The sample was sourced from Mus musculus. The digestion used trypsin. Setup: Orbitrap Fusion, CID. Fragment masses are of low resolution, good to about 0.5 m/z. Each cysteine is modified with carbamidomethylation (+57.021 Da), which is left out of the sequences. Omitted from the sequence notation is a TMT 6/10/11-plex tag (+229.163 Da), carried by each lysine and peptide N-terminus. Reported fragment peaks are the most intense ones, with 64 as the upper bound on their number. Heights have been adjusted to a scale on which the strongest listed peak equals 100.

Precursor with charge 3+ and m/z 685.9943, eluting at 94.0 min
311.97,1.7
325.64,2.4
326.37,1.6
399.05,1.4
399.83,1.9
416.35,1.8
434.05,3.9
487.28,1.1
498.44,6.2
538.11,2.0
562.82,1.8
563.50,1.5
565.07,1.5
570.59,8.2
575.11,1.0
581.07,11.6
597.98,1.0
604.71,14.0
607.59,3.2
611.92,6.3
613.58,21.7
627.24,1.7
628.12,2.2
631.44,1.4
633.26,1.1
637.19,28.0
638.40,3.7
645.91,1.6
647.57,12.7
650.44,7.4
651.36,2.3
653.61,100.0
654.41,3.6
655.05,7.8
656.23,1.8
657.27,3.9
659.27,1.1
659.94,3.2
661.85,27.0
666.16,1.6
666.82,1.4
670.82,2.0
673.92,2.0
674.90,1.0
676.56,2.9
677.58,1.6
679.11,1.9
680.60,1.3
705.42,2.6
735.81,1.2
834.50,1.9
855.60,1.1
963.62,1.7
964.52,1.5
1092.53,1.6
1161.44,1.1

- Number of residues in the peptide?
  13 residues in total.

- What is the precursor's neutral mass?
  2054.961 Da = 3 × (m/z − 1.00728).

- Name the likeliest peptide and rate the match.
  SVPHFS[Phospho]EEEKEAE (99%)

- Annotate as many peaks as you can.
  - 325.64: b4++
- 434.05: b6-H3PO4++
- 498.44: b7-H3PO4++
- 570.59: b10+++
- 604.71: b12-H3PO4+++
- 611.92: b8++
- 613.58: b11+++
- 637.19: b12+++
- 650.44: b4+
- 651.36: b4+ isotope
- 653.61: parent-H3PO4+++
- 655.05: y9-H3PO4++
- 676.56: b9++
- 705.42: y4+

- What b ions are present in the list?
  b4, b8, b9, b10, b11 and b12.

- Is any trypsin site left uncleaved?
  1, located after K10.